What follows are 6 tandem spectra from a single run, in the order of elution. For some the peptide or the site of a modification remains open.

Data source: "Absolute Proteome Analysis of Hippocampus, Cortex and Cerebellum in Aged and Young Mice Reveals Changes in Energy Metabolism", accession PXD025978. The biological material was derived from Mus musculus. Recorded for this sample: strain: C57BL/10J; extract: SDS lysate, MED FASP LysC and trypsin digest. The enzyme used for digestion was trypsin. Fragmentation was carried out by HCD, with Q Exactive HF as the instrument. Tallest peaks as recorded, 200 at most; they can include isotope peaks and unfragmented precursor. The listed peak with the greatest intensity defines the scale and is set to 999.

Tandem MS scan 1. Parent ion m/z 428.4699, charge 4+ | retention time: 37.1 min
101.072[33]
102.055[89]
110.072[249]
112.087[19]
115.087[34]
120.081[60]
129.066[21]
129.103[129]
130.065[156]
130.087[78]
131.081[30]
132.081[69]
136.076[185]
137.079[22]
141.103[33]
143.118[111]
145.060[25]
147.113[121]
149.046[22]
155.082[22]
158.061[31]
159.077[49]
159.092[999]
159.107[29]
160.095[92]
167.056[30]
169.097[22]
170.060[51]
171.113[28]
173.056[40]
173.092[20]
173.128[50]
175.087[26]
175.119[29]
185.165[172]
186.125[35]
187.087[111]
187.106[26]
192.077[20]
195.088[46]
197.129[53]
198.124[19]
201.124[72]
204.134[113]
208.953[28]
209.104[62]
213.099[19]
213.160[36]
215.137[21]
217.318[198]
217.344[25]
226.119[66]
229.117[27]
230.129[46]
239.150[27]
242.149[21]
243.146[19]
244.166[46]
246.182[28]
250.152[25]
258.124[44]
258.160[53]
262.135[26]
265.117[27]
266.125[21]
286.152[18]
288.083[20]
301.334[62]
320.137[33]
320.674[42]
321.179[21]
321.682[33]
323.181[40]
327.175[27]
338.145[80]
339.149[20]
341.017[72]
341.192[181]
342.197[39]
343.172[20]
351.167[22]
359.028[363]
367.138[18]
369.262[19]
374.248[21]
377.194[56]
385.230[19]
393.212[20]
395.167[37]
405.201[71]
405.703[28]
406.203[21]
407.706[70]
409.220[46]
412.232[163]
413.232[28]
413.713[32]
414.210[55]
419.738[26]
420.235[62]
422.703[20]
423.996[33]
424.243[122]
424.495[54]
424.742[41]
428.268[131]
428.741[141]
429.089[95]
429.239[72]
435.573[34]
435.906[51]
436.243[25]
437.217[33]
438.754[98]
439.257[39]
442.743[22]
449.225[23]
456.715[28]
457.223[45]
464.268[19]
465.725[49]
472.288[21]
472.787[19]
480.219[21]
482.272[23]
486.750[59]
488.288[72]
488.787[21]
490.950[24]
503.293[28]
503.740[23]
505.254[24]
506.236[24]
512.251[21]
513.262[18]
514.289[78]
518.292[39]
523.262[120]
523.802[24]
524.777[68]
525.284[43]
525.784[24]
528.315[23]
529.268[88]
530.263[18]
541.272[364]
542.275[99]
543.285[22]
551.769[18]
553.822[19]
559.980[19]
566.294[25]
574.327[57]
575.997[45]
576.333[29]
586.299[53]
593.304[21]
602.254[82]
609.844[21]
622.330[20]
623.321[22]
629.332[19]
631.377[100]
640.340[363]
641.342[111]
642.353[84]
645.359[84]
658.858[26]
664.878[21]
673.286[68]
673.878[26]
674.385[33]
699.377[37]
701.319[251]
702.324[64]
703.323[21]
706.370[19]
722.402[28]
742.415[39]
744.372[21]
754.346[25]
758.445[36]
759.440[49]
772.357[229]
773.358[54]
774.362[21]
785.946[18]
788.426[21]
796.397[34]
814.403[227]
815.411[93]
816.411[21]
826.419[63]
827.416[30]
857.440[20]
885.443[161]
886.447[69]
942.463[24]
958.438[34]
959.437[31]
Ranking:
1. IVRASN[Deamidated]GDAWVEAHGK (probable)
Modifications: deamidation on N6
Organism: Mus musculus
Measured neutral mass: 1709.850 Da
Matched peaks: y1 +K (147.113) | y2 +G (204.134) | y3 +H (341.192) | y4 +A (412.232) | y5 +E (541.272) | y6 +V (640.340) | y6^2 (320.674) | y7 +W (826.419) | y7^2 (413.713) | b2 +IV (213.160) | b3 +R (369.262) | b6^2 +ASN[Deamidated] (321.682) | b7 +G (699.377) | b8 +D (814.403) | b8^2 (407.706) | b9 +A (885.443) | y1-H2O (129.103) | y1-NH3 (130.087) | y2-H2O (186.125) | y2-NH3 (187.106) | y3-H2O (323.181) | y5-H2O (523.262) | y5-H2O^2 (262.135) | y6-H2O (622.330) | y7-NH3^2 (405.201) | b8-H2O (796.397) | a2 (185.165) | internal AS-CO (131.081) | internal N[Deamidated]G-CO (145.060) | internal AS (159.077) | internal N[Deamidated]G (173.056) | internal HG (195.088) | internal VE-CO (201.124) | internal AH (209.104) | internal VE (229.117) | internal AW-CO (230.129) | internal AW (258.124) | internal WV-CO (258.160) | internal AHG (266.125) | internal WV (286.152) | internal N[Deamidated]GD (288.083) | internal EAH-H2O (320.137) | internal EAH (338.145) | internal EAHG (395.167) | internal VEAH (437.217) | imm(E) (102.055) | imm(H) (110.072) | imm(R-NH3) (112.087) | imm(W) (159.092) | imm(W) M+1 (160.095) | internal EAH M+1 (339.149) | y3 M+1 (342.197) | y7-NH3^2 M+1 (405.703) | y7-NH3^2 M+2 (406.203) | y4 M+1 (413.232) | y5 M+1 (542.275) | y6 M+1 (641.342) | b8 M+1 (815.411) | b8 M+2 (816.411) | y7 M+1 (827.416) | b9 M+1 (886.447)

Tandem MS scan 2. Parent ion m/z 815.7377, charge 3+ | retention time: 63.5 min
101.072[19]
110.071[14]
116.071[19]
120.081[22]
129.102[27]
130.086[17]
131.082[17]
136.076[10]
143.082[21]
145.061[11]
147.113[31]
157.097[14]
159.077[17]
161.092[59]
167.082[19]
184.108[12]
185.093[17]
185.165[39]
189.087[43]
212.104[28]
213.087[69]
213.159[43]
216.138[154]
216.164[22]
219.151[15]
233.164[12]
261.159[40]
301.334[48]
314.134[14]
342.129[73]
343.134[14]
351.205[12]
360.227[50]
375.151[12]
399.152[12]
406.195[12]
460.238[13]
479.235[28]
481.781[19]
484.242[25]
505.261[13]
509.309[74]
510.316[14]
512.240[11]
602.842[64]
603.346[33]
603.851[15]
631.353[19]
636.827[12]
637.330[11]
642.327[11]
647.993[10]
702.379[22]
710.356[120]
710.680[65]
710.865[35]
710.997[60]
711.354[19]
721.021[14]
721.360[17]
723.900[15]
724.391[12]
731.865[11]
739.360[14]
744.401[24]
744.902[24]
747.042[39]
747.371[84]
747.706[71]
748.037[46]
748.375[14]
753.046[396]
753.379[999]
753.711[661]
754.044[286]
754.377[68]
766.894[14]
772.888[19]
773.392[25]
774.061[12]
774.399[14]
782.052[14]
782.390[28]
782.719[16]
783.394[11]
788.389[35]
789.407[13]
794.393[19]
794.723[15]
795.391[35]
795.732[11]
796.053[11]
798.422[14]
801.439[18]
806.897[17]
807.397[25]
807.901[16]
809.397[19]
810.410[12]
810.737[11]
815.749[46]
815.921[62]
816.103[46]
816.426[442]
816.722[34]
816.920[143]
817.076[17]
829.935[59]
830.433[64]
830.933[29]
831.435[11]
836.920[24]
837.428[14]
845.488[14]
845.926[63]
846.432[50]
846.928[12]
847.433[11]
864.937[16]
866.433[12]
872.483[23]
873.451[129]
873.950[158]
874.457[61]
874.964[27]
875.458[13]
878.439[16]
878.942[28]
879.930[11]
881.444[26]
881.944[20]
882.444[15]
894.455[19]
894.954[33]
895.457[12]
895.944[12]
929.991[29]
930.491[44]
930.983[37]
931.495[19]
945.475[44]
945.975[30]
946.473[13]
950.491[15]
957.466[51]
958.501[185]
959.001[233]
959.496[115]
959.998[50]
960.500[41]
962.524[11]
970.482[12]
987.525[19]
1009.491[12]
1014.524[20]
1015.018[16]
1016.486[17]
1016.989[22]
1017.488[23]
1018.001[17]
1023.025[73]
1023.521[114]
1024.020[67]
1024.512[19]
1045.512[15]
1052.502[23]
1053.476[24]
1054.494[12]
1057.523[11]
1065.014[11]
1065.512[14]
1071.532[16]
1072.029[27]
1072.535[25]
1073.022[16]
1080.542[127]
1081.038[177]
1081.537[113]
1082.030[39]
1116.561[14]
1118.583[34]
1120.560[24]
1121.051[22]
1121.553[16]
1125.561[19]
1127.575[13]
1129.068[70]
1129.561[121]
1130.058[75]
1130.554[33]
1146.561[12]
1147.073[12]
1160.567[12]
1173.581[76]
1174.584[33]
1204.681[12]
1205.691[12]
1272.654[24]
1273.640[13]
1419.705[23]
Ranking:
1. TSPN[Deamidated]EGLSGNPADLERREAVFGK (uncertain)
Measured neutral mass: 2444.191 Da
Matched peaks: y1 +K (147.113) | y3 +FG (351.205) | y5^2 +AV (261.159) | y8^2 +RRE (481.781) | y10 +LE (1204.681) | y10^2 (602.842) | y13^2 +PAD (744.401) | y15^2 +GN (829.935) | y16^2 +S (873.451) | y17^2 +L (929.991) | y18^2 +G (958.501) | y19^2 +E (1023.025) | y20^2 +N[Deamidated] (1080.542) | y21^2 +P (1129.068) | y21^3 (753.046) | y22^3 +S (782.052) | b2 +TS (189.087) | y1-H2O (129.102) | y1-NH3 (130.086) | y16-NH3^2 (864.937) | y19-NH3^2 (1014.524) | y20-H2O^2 (1071.532) | y20-NH3^2 (1072.029) | y21-NH3^2 (1120.560) | a2 (161.092) | internal PN[Deamidated]E (342.129) | internal PN[Deamidated]EG (399.152) | imm(F) (120.081) | internal PN[Deamidated]E M+1 (343.134) | y10^2 M+1 (603.346) | y10^2 M+2 (603.851) | y13^2 M+1 (744.902) | y21^3 M+1 (753.379) | y21^3 M+2 (753.711) | y21^3 M+3 (754.044) | y22^3 M+1 (782.390) | y22^3 M+2 (782.719) | y15^2 M+1 (830.433) | y15^2 M+2 (830.933) | y15^2 M+3 (831.435) | y16^2 M+1 (873.950) | y16^2 M+2 (874.457) | y16^2 M+3 (874.964) | y17^2 M+1 (930.491) | y18^2 M+1 (959.001) | y18^2 M+2 (959.496) | y18^2 M+3 (959.998) | y19-NH3^2 M+1 (1015.018) | y19^2 M+1 (1023.521) | y19^2 M+2 (1024.020) | y20-NH3^2 M+1 (1072.535) | y20^2 M+1 (1081.038) | y20^2 M+2 (1081.537) | y20^2 M+3 (1082.030) | y21^2 M+1 (1129.561) | y21^2 M+2 (1130.058) | y21^2 M+3 (1130.554) | y10 M+1 (1205.691)

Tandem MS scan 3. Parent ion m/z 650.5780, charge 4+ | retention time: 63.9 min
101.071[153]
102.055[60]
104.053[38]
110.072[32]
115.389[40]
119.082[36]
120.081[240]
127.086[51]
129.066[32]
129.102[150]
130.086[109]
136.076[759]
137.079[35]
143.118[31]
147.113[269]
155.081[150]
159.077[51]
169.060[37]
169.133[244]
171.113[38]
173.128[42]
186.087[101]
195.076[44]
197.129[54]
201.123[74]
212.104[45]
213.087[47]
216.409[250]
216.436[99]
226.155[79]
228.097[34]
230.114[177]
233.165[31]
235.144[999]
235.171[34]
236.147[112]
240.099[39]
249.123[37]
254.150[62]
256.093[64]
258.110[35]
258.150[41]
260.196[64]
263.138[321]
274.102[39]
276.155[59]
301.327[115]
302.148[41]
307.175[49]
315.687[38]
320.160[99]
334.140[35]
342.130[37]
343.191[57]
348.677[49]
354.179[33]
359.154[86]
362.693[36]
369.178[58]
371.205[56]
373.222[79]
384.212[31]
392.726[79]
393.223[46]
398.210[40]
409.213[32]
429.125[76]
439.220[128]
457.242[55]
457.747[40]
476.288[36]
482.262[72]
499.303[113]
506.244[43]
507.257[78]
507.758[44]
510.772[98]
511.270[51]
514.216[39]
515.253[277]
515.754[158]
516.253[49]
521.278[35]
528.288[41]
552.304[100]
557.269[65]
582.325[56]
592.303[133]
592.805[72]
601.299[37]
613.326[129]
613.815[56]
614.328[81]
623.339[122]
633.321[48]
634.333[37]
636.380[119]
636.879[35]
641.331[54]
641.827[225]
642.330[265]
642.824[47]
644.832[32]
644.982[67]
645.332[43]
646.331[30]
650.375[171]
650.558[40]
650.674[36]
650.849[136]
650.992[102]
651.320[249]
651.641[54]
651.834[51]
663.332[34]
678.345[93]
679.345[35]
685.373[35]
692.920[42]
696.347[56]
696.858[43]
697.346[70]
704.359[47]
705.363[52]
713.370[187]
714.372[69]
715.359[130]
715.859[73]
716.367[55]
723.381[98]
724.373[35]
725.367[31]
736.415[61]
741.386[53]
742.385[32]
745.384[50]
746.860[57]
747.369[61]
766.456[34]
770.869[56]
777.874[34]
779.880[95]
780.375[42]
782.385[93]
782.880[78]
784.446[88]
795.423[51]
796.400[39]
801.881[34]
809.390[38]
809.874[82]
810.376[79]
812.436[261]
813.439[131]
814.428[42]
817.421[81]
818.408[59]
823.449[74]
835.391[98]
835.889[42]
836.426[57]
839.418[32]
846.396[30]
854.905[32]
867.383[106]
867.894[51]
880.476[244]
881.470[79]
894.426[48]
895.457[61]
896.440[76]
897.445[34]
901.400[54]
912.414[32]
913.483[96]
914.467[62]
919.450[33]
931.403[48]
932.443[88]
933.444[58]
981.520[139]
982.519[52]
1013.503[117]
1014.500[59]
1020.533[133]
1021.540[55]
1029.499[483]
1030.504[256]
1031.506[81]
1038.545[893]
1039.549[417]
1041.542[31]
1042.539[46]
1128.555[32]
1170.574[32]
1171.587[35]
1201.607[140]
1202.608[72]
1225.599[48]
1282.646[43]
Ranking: unassigned
Measured neutral mass: 2598.283 Da

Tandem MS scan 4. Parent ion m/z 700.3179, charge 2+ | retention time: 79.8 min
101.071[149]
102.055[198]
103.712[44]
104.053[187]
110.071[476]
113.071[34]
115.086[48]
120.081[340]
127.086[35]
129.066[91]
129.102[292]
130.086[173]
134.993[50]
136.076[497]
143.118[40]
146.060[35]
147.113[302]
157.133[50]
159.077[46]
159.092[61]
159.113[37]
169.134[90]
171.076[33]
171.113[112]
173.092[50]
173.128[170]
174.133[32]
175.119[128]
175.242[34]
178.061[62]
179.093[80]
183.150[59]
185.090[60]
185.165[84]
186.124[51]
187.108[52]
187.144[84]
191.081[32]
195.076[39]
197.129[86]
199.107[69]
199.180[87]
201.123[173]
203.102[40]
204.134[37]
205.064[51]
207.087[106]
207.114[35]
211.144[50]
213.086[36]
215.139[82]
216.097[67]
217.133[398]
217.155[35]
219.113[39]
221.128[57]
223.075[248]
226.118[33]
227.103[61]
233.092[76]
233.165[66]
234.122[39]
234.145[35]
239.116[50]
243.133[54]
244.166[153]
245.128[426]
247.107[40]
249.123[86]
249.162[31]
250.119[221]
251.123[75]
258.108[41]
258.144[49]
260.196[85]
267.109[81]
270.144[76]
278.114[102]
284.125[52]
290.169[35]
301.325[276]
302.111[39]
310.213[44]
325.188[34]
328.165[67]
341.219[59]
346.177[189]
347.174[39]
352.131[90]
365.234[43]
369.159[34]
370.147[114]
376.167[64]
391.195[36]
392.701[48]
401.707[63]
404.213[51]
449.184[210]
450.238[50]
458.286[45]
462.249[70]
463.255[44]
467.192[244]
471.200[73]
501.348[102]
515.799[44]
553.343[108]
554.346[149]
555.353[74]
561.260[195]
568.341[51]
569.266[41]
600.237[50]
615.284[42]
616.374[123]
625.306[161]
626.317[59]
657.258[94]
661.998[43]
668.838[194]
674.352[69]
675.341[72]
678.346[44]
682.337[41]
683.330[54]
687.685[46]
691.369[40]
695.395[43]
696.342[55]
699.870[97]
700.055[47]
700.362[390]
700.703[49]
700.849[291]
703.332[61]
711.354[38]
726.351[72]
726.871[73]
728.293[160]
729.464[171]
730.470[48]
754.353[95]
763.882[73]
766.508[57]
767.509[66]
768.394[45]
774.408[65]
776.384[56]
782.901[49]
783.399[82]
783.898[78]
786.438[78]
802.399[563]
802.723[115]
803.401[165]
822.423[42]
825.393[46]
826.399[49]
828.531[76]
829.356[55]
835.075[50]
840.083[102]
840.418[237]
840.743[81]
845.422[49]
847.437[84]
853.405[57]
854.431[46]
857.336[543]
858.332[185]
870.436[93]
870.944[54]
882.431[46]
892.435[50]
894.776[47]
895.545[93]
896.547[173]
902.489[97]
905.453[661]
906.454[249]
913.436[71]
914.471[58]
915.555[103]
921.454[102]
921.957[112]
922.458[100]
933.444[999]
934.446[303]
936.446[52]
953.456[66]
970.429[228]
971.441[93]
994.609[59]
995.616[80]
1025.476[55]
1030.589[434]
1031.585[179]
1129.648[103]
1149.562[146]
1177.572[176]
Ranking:
1. TTRSDIQMPFTC (secure)
Modifications: none
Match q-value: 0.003
Organism: Mus musculus
Measured neutral mass: 1398.621 Da
Matched peaks: y2 +TC (223.075) | y3 +F (370.147) | y4 +P (467.192) | b2 +TT (203.102) | b5 +RSD (561.260) | b6 +I (674.352) | b7 +Q (802.399) | b7^2 (401.707) | b8 +M (933.444) | b10 +PF (1177.572) | y2-H2O (205.064) | y3-H2O (352.131) | y4-H2O (449.184) | b2-H2O (185.090) | b7-H2O^2 (392.701) | a7 (774.408) | a8 (905.453) | internal PFT-H2O (328.165) | internal PFT (346.177) | internal MPF (376.167) | imm(Q) (101.071) | imm(M) (104.053) | imm(F) (120.081) | b7 M+1 (803.401) | a8 M+1 (906.454) | b8 M+1 (934.446)

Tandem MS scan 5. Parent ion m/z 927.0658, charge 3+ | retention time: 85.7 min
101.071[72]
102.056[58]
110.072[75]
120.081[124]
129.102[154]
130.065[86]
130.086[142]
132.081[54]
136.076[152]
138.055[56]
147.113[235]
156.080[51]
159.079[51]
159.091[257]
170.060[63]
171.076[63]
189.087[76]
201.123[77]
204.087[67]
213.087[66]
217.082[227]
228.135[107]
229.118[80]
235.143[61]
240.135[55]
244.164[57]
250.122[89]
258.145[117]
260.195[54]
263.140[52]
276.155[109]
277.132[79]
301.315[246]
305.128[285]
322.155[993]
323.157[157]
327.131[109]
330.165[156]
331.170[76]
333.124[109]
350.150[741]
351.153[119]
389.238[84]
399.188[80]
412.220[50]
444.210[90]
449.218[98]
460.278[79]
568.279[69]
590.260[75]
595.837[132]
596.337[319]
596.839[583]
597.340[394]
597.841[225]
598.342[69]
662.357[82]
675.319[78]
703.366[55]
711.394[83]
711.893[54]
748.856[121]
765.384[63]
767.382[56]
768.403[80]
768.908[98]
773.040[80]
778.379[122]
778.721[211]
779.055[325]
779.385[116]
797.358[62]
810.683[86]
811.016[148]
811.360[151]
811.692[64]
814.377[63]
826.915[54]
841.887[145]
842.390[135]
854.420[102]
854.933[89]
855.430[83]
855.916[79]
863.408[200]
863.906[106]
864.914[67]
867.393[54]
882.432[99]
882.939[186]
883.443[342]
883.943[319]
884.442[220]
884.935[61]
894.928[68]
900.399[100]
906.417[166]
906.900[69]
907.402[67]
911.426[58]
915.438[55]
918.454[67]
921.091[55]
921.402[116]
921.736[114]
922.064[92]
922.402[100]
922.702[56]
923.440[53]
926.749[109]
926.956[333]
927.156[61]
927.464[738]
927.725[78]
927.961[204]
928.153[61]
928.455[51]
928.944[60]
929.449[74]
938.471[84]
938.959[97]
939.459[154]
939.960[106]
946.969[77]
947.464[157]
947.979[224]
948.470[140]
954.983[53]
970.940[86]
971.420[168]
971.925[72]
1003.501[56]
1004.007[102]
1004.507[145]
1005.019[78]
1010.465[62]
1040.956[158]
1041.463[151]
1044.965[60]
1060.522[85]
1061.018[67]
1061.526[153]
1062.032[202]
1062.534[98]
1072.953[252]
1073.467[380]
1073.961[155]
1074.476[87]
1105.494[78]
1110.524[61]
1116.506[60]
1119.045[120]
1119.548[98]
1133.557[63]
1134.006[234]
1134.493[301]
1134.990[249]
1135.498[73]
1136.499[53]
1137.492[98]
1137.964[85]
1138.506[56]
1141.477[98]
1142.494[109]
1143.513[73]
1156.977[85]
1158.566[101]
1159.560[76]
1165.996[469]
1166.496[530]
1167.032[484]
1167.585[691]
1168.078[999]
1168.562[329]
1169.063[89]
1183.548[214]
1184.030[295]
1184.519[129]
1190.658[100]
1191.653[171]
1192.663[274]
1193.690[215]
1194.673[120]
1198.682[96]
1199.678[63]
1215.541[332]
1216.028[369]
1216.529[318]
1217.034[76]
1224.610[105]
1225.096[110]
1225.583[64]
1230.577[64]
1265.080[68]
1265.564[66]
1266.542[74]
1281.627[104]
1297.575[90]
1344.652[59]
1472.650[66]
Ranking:
1. WYVGEGM[Oxidation]EEGEFSEAREDMAALEK (secure)
Modifications: oxidation on M7
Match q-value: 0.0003
Measured neutral mass: 2778.176 Da
Matched peaks: y1 +K (147.113) | y2 +E (276.155) | y3 +L (389.238) | y4 +A (460.278) | y6 +MA (662.357) | y8 +ED (906.417) | y10 +AR (1133.557) | y12^2 +SE (675.319) | y13^2 +F (748.856) | y15^2 +GE (841.887) | y17^2 +EE (970.940) | y19^2 +GM[Oxidation] (1072.953) | y20^2 +E (1137.492) | y21^2 +G (1165.996) | y22^2 +V (1215.541) | y22^3 (810.683) | b2 +WY (350.150) | b3 +V (449.218) | y1-H2O (129.102) | y1-NH3 (130.086) | y2-H2O (258.145) | y19-CH4SO^2 (1040.956) | y21-H2O^2 (1156.977) | a2 (322.155) | parent-NH3^3 (921.402) | imm(E) (102.056) | imm(F) (120.081) | imm(Y) (136.076) | imm(W) (159.091) | a2 M+1 (323.157) | b2 M+1 (351.153) | y22^3 M+1 (811.016) | y15^2 M+1 (842.390) | parent-NH3^3 M+1 (921.736) | parent-NH3^3 M+2 (922.064) | parent-NH3^3 M+3 (922.402) | y19-CH4SO^2 M+1 (1041.463) | y21^2 M+1 (1166.496)

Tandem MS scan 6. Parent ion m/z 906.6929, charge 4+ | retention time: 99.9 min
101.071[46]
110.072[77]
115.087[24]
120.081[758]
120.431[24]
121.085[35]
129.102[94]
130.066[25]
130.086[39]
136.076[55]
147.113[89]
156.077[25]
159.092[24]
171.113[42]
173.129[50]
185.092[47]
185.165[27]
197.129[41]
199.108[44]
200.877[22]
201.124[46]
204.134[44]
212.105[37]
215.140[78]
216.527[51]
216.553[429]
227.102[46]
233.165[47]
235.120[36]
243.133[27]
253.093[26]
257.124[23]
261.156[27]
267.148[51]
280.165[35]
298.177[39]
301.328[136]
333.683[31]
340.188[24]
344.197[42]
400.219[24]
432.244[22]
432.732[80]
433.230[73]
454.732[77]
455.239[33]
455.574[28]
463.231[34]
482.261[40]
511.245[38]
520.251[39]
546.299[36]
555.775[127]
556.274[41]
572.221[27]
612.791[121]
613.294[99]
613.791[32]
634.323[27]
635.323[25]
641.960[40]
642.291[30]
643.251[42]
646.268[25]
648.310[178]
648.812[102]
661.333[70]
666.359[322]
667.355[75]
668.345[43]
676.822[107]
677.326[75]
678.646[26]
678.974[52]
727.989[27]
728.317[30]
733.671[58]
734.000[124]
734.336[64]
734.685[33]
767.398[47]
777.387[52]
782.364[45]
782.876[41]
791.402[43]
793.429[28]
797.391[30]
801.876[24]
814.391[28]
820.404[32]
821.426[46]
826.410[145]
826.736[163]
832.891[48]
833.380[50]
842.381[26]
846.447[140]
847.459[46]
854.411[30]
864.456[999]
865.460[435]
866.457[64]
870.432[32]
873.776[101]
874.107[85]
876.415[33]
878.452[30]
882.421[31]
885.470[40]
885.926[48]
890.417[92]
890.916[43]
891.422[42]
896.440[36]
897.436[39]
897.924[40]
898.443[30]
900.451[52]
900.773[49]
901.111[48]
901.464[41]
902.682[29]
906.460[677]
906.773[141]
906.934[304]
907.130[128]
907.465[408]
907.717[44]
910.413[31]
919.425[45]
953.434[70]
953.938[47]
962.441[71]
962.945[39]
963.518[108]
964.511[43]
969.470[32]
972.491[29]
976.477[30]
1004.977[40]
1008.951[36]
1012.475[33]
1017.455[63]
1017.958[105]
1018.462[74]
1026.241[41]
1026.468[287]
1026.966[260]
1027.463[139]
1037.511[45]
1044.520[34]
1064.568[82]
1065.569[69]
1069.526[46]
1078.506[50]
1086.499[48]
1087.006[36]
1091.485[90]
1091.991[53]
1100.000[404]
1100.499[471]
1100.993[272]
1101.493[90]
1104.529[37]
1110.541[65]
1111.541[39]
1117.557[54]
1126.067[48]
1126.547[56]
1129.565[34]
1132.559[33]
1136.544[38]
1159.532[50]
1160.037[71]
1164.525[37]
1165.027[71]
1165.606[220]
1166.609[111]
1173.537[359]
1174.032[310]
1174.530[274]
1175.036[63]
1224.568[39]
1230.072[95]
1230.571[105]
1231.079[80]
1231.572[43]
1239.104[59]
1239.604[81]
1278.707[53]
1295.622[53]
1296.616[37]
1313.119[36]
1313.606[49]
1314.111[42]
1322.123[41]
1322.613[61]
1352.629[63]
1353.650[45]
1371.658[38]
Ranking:
1. HDREGLLSMANAGPNTN[Deamidated]GSQFFITTVPTPHLDGK (probable)
2. HDREGLLSMANAGPN[Deamidated]TNGSQFFITTVPTPHLDGK (outside chance)
Modifications: deamidation on N17
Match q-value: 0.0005
Organism: Mus musculus
Measured neutral mass: 3622.742 Da
Matched peaks, assuming the first: y1 +K (147.113) | y2 +G (204.134) | y4 +LD (432.244) | y6 +PH (666.359) | y6^2 (333.683) | y7 +T (767.398) | y8 +P (864.456) | y8^2 (432.732) | y9 +V (963.518) | y9^2 (482.261) | y10 +T (1064.568) | y11 +T (1165.606) | y12 +I (1278.707) | y21^2 (1136.544) | b2 +HD (253.093) | b7 (821.426) | b8^2 +S (454.732) | b9^2 +M (520.251) | b10 +A (1110.541) | b10^2 (555.775) | b11 +N (1224.568) | b11^2 (612.791) | b12 +A (1295.622) | b12^2 (648.310) | b13 +G (1352.629) | b13^2 (676.822) | b15^2 +PN (782.364) | b16^2 +T (832.891) | b17^2 +N[Deamidated] (890.417) | b19^2 +GS (962.441) | b19^3 (641.960) | b20^2 +Q (1026.468) | b21^2 +F (1100.000) | b21^3 (733.671) | b22^2 +F (1173.537) | b23^2 +I (1230.072) | y1-H2O (129.102) | y1-NH3 (130.086) | y8-H2O (846.447) | y16-H2O^2 (885.470) | b9-H2O^2 (511.245) | b18-NH3^2 (910.413) | b19-H2O^2 (953.434) | b20-H2O^2 (1017.455) | b20-NH3^2 (1017.958) | b21-NH3^2 (1091.485) | b22-H2O^2 (1164.525) | b22-NH3^2 (1165.027) | b25-H2O^2 (1322.123) | b26-H2O^2 (1371.658) | a7 (793.429) | internal GL (171.113) | internal LS-CO (173.129) | internal VP (197.129) | internal PT (199.108) | internal LS (201.124) | internal PN (212.105) | internal IT (215.140) | internal PH (235.120) | internal ANA (257.124) | internal TVP-H2O (280.165) | internal TVP (298.177) | internal PHLD (463.231) | internal PTPHL (546.299) | internal PTPHLD (661.333) | imm(Q) (101.071) | imm(H) (110.072) | imm(F) (120.081) | imm(F) M+1 (121.085) | y8^2 M+1 (433.230) | b10^2 M+1 (556.274) | b11^2 M+1 (613.294) | b11^2 M+2 (613.791) | b19^3 M+1 (642.291) | b12^2 M+1 (648.812) | b13^2 M+1 (677.326) | b21^3 M+1 (734.000) | b21^3 M+2 (734.336) | y8 M+1 (865.460) | y8 M+2 (866.457) | b17^2 M+1 (890.916) | b17^2 M+2 (891.422) | b19-H2O^2 M+1 (953.938) | b19^2 M+1 (962.945) | b20-NH3^2 M+1 (1018.462) | b20^2 M+1 (1026.966) | b20^2 M+2 (1027.463) | y10 M+1 (1065.569) | b21-NH3^2 M+1 (1091.991) | b21^2 M+1 (1100.499) | b21^2 M+2 (1100.993) | b21^2 M+3 (1101.493) | b10 M+1 (1111.541) | y11 M+1 (1166.609) | b22^2 M+1 (1174.032) | b22^2 M+2 (1174.530) | b22^2 M+3 (1175.036) | b23^2 M+1 (1230.571) | b23^2 M+2 (1231.079) | b23^2 M+3 (1231.572) | b12 M+1 (1296.616)